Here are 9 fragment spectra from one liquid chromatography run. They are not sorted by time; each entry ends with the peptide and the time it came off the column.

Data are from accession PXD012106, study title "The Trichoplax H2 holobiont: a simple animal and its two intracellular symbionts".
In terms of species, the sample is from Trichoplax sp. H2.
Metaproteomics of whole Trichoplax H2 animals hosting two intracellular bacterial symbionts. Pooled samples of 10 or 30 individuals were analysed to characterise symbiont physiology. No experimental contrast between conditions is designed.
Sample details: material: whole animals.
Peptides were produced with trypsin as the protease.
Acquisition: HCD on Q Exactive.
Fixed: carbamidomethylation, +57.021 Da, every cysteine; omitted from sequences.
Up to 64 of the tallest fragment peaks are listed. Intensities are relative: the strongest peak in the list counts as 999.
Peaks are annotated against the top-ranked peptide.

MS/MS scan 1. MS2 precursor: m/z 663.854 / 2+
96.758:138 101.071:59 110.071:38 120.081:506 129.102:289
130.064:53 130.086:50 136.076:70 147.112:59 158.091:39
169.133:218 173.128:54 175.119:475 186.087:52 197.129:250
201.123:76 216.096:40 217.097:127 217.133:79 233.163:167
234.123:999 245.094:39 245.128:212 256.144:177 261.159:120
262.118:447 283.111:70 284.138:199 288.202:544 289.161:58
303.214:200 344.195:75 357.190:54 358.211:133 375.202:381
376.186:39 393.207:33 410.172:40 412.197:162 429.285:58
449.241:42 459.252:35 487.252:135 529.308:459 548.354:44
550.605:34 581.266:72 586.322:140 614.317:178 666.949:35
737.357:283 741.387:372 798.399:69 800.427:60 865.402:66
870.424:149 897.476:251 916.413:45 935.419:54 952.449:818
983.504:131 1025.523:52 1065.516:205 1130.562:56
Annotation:
120.08: immonium F
158.09: y1-NH3
169.13: a2
175.12: y1
197.13: b2
303.21: y2
344.20: b3
358.21: internal-PFL
487.25: internal-PFLE
529.31: y4
586.32: b5
614.32: y10^2
741.39: y6
798.40: b7
870.42: y7
983.50: y8
1130.56: y9
Candidate sequences:
  VPFLEPDPEKR (confident)
Recorded at 139.9 min

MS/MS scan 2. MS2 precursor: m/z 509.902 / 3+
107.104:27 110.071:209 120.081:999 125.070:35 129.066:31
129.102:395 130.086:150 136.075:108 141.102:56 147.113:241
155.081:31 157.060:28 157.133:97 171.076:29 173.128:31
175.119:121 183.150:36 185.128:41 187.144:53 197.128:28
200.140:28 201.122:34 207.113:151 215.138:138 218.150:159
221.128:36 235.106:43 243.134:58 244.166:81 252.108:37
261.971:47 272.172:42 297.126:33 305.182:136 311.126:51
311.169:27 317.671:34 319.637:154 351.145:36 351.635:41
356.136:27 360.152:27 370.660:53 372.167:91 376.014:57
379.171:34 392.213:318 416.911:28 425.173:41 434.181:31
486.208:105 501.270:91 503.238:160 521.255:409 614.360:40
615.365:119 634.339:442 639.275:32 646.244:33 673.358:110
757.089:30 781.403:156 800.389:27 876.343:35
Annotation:
110.07: immonium H
120.08: immonium F
129.10: y1-H2O
130.09: y1-NH3
147.11: y1
200.14: y2-H2O
201.12: y2-NH3
207.11: a2
215.14: internal-LE-CO
218.15: y2
235.11: b2
243.13: internal-LE
252.11: internal-HN
305.18: y3
317.67: y6^2
372.17: b3
392.21: y4
486.21: b4
521.26: y5
634.34: y6
646.24: b5
781.40: y7
876.34: b7-H2O
Candidate sequences:
  SFHNCTFLESSAK (confident)
Recorded at 100.4 min

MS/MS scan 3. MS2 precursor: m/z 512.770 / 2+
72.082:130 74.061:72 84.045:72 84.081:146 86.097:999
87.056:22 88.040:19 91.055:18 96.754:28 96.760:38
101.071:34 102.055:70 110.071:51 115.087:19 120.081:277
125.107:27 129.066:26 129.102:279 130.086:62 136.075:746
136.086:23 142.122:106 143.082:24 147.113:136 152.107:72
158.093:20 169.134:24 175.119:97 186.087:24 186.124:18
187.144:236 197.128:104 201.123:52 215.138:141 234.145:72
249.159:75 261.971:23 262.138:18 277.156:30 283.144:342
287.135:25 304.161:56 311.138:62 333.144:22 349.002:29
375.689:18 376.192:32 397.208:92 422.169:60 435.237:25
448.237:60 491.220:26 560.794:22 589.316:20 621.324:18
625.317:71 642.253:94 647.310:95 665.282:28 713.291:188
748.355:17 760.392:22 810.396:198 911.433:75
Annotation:
74.06: immonium T
84.05: immonium Q-NH3
84.08: immonium K-NH3
86.10: immonium L/I
88.04: immonium D
101.07: immonium Q
129.10: y1-H2O
130.09: y1-NH3
136.08: immonium Y
147.11: y1
158.09: internal-GQ-CO
186.09: internal-GQ
187.14: a2
197.13: b2-H2O
215.14: b2
234.15: y2
287.14: internal-TGQ
304.16: y5-H2O^2
397.21: y3
625.32: y5
810.40: y7
911.43: y8
Candidate sequences:
  LTGQLDYSK (confident)
Recorded at 80.4 min

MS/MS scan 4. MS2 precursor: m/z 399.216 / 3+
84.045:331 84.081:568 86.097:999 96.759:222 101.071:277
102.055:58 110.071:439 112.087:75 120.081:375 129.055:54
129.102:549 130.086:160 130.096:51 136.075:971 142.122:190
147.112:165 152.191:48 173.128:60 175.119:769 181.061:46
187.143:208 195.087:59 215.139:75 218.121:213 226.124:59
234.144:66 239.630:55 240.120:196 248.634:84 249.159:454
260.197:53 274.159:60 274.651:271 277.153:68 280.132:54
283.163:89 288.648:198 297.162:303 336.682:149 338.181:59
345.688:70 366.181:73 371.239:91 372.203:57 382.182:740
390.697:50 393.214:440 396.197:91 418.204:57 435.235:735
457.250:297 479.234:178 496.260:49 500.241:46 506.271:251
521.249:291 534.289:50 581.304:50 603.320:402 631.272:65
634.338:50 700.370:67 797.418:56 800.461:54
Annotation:
84.05: immonium Q-NH3
101.07: a1
112.09: immonium R-NH3
136.08: immonium Y
175.12: y1
218.12: y3^2
239.63: b4-H2O^2
240.12: b4-NH3^2
248.63: b4^2
288.65: b5-NH3^2
297.16: b5^2
336.68: b6-H2O^2
338.18: y2
345.69: b6^2
372.20: b7-H2O^2
382.18: b3-NH3
393.21: precursor-H2O^3
418.20: y3-NH3
435.24: y3
479.23: b4-NH3
496.26: b4
506.27: y4
534.29: y9^2
603.32: y5
700.37: y6
797.42: y7
Candidate sequences:
  QNRPPPAPYR (confident)
Recorded at 44.7 min

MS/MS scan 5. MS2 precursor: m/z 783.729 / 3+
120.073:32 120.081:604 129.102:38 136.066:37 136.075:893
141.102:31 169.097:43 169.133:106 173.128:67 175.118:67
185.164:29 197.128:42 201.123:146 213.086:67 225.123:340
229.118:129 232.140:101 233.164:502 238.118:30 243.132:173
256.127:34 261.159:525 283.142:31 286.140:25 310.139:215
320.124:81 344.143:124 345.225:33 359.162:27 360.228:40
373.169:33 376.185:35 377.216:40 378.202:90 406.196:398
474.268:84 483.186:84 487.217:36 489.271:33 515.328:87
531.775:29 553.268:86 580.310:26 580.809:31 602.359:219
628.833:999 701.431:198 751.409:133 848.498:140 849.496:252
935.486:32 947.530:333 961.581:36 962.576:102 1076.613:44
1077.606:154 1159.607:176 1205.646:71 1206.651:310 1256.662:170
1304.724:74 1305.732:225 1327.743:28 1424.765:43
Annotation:
120.08: immonium F
136.08: immonium Y
141.10: internal-PA-CO
169.10: internal-PA
169.13: internal-PV-CO
173.13: internal-IS-CO
175.12: y1
197.13: internal-PV
201.12: internal-IS
213.09: internal-PD
225.12: b2-H2O
229.12: internal-DI
238.12: internal-SPA-H2O
243.13: b2
256.13: internal-SPA
286.14: internal-GDI
310.14: internal-PPD
320.12: internal-FGD
373.17: internal-GDIS
377.22: y3
378.20: a3
406.20: b3
474.27: y8^2
483.19: internal-YFGD
553.27: b4
580.31: y10^2
580.81: y10^2 isotope
628.83: y11^2
751.41: y6
947.53: y8
1159.61: y10
1256.66: y11
1424.77: y13
Candidate sequences:
  [+42.0106]-SLYFGDISPAPPDPVFNITTR (confident)
Probably co-isolated: FLVEDLFVSGLIGR [z=2] - y2 232.14, b2 261.16, y3 345.23, b3 360.23, b4 489.27, y5 515.33, y6 602.36, y7 701.43, y8 848.50, y9 961.58, y10 1076.61, y11 1205.65, y12 1304.72
Recorded at 408.3 min

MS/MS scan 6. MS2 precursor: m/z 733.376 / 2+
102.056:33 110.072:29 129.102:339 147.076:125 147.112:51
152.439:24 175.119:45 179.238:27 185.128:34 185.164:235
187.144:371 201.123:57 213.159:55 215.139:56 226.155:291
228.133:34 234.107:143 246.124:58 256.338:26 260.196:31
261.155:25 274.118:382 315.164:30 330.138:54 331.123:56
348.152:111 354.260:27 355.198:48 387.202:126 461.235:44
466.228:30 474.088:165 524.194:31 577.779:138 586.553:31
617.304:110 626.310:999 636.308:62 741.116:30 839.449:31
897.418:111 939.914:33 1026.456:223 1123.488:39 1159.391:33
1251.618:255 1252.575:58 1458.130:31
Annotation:
102.06: immonium E
175.12: y1
187.14: a2
215.14: b2
226.16: internal-PK
355.20: internal-PKE
577.78: y9^2
617.30: y10-H2O^2
626.31: y10^2
636.31: y5
897.42: y7
1026.46: y8
1251.62: y10
Candidate sequences:
  TIPKENFSCLTR (confident)
Recorded at 118.2 min

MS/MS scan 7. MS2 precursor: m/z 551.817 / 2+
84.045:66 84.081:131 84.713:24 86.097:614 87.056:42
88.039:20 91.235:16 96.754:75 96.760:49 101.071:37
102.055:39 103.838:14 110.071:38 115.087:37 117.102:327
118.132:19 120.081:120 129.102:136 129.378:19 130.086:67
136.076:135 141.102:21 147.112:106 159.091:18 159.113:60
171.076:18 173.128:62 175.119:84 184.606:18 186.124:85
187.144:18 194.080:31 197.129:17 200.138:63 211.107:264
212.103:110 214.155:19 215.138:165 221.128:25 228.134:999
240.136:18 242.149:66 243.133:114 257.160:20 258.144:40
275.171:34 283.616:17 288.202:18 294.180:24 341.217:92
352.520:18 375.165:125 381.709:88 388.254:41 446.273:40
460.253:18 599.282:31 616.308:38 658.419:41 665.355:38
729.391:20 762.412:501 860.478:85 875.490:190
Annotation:
84.05: immonium Q-NH3
84.08: immonium K-NH3
86.10: immonium L/I
87.06: immonium N
101.07: immonium Q
129.10: y1-H2O
130.09: y1-NH3
136.08: immonium Y
147.11: y1
200.14: a2
211.11: b2-NH3
212.10: internal-PN
214.16: internal-QL-CO
228.13: b2
242.15: internal-QL
257.16: y2-H2O
258.14: y2-NH3
275.17: y2
341.22: b3
375.17: internal-PNY
381.71: y6^2
388.25: y3
616.31: internal-PNYLQ
665.36: y5
762.41: y6
875.49: y7
Candidate sequences:
  VQLPNYLQK (confident)
Recorded at 160.9 min

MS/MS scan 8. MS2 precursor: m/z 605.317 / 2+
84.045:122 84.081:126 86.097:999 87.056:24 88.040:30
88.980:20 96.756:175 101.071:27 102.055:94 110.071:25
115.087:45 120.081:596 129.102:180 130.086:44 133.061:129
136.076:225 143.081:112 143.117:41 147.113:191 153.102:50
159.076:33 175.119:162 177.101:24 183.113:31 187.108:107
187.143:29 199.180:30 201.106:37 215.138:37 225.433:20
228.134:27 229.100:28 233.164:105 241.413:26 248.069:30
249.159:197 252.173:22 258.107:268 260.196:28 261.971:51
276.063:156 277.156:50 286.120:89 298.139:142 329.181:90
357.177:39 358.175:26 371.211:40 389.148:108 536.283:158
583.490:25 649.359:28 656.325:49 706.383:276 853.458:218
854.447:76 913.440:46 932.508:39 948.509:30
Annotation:
86.10: immonium L/I
88.04: immonium D
115.09: a2
120.08: immonium F
136.08: immonium Y
143.08: b2
175.12: y1
258.11: b3
329.18: a4
357.18: b4
536.28: y4
649.36: y5
706.38: y6
853.46: y7
Candidate sequences:
  AADVFGLPYTR (confident)
Recorded at 217.2 min

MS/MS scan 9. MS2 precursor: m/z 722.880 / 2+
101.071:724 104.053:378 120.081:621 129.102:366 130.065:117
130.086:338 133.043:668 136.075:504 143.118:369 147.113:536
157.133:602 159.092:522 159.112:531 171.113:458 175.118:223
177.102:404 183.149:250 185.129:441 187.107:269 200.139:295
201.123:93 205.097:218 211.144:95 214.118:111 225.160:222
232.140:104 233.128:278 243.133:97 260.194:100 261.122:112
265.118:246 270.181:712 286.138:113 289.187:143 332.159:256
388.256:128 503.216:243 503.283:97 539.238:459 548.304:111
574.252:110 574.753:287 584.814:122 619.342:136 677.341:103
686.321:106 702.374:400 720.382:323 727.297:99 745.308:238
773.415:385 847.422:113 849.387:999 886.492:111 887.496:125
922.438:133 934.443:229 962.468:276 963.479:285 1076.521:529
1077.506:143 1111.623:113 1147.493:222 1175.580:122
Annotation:
104.05: immonium M
143.12: a2
171.11: b2
175.12: y1
232.14: y2
270.18: b3
286.14: internal-IGD
677.34: y6
849.39: y8
962.47: y9
963.48: y9 isotope
1076.52: y10
1175.58: y11
Candidate sequences:
  GIVVNIGDNTVMGR (confident)
Probably co-isolated: ADRDEASPYAAMLAAQDVAAK [z=3] - y1 147.11, y3 289.19, y4 388.26, y5 503.28, y7 702.37, b7 745.31, y8 773.42, y9 886.49, b11 1147.49
Recorded at 213.3 min